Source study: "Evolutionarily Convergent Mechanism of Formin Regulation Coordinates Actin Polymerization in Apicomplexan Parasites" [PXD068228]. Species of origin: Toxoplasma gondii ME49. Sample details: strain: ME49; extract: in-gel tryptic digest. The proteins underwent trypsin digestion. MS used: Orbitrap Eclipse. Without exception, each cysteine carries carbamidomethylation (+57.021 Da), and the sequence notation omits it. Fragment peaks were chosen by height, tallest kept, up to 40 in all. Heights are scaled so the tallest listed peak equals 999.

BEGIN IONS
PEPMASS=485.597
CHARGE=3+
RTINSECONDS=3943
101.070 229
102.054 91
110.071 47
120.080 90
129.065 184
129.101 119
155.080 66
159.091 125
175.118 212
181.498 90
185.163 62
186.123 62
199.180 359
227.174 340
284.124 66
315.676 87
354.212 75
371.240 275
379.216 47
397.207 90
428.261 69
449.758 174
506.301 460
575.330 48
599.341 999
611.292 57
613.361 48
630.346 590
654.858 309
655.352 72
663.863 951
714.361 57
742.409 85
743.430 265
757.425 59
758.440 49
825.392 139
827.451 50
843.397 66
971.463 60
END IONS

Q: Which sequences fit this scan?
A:
* GAEWIREELPVR: secure

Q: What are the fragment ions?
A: [(599.341, "y9(2+)"), (663.863, "y10(2+)"), (506.301, "y8(2+)"), (654.858, "y10-H2O(2+)"), (371.240, "y3"), (101.070, "a2"), (175.118, "y1"), (129.065, "b2"), (449.758, "y7(2+)"), (825.392, "b7-NH3"), (159.091, "Imm-W"), (102.054, "Imm-E"), (742.409, "y6"), (354.212, "y3-NH3"), (655.352, "y10-NH3(2+)"), (186.123, "y3(2+)"), (971.463, "b8"), (613.361, "y5")]

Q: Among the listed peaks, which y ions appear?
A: y1, y3, y5, y6, y7, y8, y9 and y10.